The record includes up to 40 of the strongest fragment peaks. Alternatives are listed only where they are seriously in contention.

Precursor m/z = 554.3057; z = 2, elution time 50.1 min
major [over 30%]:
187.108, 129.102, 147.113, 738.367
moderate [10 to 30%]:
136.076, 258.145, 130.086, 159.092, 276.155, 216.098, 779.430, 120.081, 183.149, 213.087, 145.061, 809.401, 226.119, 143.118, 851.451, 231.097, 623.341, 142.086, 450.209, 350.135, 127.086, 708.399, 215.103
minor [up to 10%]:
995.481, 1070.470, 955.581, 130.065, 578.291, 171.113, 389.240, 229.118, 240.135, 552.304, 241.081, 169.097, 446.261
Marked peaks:
y1 147.113
y6 708.399
y7 779.430
b2 145.061
b3 216.098
y1-H2O 129.102
y1-NH3 130.086
internal GEY 350.135
imm Y 136.076
ID: SGALAGEYLVK, leaning, 75%; EKAKEFVEK, doubtful, 20%
More than one peptide fits the precursor and some of the fragments.
Precursor neutral mass: 1106.597 Da

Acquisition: The biological material was derived from Fervidobacterium pennivorans DSM 9078. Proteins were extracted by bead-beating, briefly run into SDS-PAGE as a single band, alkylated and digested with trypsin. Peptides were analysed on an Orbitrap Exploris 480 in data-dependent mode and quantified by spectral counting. Conditions of this sample: strain: DSM 9078; genome: CP003260. Enzymatic digestion was performed using trypsin. MS/MS acquired on Orbitrap Exploris 480.